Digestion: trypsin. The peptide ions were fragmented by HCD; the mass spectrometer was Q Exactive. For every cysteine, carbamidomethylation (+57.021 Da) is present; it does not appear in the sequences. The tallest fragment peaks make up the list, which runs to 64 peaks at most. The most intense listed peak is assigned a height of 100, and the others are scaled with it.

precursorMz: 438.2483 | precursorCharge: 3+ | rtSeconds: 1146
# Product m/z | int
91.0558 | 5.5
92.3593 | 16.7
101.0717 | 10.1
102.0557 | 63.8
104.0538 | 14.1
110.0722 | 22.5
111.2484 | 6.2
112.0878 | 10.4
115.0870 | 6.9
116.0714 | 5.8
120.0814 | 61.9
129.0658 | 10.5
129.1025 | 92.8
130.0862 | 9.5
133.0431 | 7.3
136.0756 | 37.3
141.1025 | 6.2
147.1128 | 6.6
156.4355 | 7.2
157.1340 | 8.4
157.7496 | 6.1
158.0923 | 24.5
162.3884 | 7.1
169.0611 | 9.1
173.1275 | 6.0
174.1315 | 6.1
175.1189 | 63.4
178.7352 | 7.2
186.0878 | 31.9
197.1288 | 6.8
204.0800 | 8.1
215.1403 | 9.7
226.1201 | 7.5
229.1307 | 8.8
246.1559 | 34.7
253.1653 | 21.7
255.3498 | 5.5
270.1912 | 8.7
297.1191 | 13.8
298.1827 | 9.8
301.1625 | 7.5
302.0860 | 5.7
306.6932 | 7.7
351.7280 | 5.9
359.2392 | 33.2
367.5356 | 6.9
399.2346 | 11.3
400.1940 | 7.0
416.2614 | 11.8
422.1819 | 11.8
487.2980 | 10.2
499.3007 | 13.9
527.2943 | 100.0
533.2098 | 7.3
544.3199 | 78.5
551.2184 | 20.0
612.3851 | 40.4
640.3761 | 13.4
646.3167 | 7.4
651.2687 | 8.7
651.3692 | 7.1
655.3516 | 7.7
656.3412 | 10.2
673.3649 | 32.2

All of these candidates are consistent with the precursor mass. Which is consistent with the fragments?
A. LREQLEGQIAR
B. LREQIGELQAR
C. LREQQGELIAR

LREQLEGQIAR, candidate A.

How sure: 99%
What each peak is: 175.1189 y1 | 246.1559 y2 | 359.2392 y3 | 487.2980 y4 | 544.3199 y5 | 673.3649 y6 | 270.1912 b2 | 399.2346 b3 | 527.2943 b4 | 640.3761 b5 | 158.0923 y1-NH3 | 229.1307 y2-NH3 | 655.3516 y6-H2O | 656.3412 y6-NH3 | 253.1653 b2-NH3 | 499.3007 a4 | 612.3851 a5 | 101.0717 immonium Q | 102.0557 immonium E | 112.0878 immonium R-NH3